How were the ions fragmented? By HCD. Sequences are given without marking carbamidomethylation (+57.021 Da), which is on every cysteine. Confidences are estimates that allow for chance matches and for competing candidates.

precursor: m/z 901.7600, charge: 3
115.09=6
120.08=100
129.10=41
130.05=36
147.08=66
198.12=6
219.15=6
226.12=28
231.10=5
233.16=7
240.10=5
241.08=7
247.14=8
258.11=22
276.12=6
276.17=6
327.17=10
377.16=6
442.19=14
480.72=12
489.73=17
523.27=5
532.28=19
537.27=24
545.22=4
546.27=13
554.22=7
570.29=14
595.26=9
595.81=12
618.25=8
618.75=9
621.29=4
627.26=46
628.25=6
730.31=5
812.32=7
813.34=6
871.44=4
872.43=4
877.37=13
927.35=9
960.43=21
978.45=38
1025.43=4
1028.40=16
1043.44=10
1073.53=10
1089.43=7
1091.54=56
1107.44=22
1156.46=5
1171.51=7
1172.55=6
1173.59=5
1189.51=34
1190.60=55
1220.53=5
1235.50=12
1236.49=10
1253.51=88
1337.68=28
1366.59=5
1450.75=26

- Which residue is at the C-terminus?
  Glutamine, written Q.

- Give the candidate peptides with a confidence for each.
  KAQGFTEDTIVFLPQTDKCM[Oxidation]TEQ
ID confidence: 99%

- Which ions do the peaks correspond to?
  120.08 [Imm-F] | 130.05 [y1-NH3] | 147.08 [y1] | 198.12 [internal-PQ-CO] | 219.15 [internal-VF-CO] | 226.12 [internal-PQ] | 231.10 [internal-TE] | 247.14 [internal-VF] | 258.11 [y2-H2O] | 276.12 [y2] | 327.17 [internal-PQT] | 377.16 [y3] | 442.19 [internal-PQTD] | 480.72 [b9-H2O++] | 489.73 [b9++] | 532.28 [b5] | 537.27 [b10-H2O++] | 546.27 [b10++] | 570.29 [internal-PQTDK] | 595.26 [y10-CH4SO++] | 618.25 [y10-H2O++] | 618.75 [y10-NH3++] | 627.26 [y10++] | 812.32 [y6] | 927.35 [y7] | 960.43 [b9-H2O] | 978.45 [b9] | 1028.40 [y8] | 1073.53 [b10-H2O] | 1091.54 [b10] | 1156.46 [y9] | 1189.51 [y10-CH4SO] | 1190.60 [b11] | 1235.50 [y10-H2O] | 1236.49 [y10-NH3] | 1253.51 [y10] | 1337.68 [b12] | 1366.59 [y11] | 1450.75 [b13]

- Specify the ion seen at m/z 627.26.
  At m/z 627.26 the ion is y10++, which denotes the last 10 residues (PQTDKCMTEQ), charge 2+.

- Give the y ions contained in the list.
  y1, y2, y3, y6, y7, y8, y9, y10 and y11.

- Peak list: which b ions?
  b5, b9, b10, b11, b12 and b13.